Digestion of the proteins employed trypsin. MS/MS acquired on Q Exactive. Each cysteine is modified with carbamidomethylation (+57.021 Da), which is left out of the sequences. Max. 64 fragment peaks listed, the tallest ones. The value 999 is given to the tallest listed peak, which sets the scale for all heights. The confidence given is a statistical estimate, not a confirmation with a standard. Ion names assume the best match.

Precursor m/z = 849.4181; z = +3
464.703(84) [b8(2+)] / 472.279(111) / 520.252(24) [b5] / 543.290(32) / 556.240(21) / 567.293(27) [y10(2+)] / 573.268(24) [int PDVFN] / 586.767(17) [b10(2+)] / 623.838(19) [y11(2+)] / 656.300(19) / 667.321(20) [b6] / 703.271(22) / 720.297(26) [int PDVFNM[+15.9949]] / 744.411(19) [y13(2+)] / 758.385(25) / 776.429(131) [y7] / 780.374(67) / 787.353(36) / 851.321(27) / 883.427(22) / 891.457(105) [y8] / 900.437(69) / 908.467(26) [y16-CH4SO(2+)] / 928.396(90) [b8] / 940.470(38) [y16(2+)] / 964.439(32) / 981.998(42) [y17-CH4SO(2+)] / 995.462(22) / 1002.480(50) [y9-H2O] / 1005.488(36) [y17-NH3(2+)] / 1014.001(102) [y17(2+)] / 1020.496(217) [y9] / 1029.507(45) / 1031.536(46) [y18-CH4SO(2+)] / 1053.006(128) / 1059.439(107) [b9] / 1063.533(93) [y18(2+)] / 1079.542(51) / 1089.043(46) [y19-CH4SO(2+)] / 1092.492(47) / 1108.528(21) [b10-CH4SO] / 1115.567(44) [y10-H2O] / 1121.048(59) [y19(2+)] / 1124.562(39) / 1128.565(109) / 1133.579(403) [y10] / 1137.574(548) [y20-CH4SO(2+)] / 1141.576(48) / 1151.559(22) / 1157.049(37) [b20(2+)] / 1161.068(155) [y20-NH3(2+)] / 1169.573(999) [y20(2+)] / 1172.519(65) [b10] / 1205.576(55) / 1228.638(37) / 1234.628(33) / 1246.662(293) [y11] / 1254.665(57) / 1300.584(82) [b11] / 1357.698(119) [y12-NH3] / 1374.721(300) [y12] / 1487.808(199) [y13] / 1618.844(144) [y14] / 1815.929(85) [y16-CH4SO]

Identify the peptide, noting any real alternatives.
  AHPDVFNM[+15.9949]MLQILEDGRLTDSK (99%)

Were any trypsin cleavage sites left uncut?
missed=1; after R17.

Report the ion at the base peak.
m/z 1169.573: y20(2+), the last 20 residues (PDVFNMMLQILEDGRLTDSK), charge 2+.